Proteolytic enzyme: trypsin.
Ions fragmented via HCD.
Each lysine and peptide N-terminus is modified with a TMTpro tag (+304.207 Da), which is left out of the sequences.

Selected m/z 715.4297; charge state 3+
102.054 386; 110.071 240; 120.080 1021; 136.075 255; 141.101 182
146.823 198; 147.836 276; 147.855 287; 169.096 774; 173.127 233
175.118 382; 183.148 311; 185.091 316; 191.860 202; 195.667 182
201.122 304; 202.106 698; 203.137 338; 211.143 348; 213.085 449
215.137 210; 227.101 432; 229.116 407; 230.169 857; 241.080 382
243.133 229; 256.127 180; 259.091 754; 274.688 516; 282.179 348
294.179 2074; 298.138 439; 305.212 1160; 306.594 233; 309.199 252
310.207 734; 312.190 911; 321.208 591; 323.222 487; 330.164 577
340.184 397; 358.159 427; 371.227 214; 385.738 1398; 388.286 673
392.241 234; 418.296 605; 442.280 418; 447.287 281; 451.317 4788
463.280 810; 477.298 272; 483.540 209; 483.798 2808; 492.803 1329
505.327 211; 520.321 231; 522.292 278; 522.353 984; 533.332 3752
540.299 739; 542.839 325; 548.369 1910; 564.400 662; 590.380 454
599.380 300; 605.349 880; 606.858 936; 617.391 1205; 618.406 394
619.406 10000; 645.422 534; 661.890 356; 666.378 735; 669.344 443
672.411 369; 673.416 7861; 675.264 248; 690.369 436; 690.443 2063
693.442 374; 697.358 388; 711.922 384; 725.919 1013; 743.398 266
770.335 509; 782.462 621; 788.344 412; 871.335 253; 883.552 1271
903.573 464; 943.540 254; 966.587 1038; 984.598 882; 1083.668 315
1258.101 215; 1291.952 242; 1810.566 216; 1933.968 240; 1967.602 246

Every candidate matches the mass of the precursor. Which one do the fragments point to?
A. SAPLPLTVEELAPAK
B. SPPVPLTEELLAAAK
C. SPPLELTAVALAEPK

Option A. Looking at matched b and y ions, we get 11 for A, 4 for B and 4 for C.

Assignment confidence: 99%
Peak annotations: 102.054 imm(E) | 282.179 internal APL | 294.179 internal PLT-H2O | 305.212 cleaved tag | 310.207 y3^2 | 312.190 internal PLT | 330.164 internal TVE | 358.159 internal VEE | 392.241 b1 | 451.317 y1 | 463.280 b2 | 505.327 y2-NH3 | 522.353 y2 | 540.299 internal PLTVE | 619.406 y3 | 645.422 a4 | 669.344 internal PLTVEE | 673.416 b4 | 690.443 y4 | 883.552 b6 | 966.587 b7-H2O | 984.598 b7 | 1083.668 b8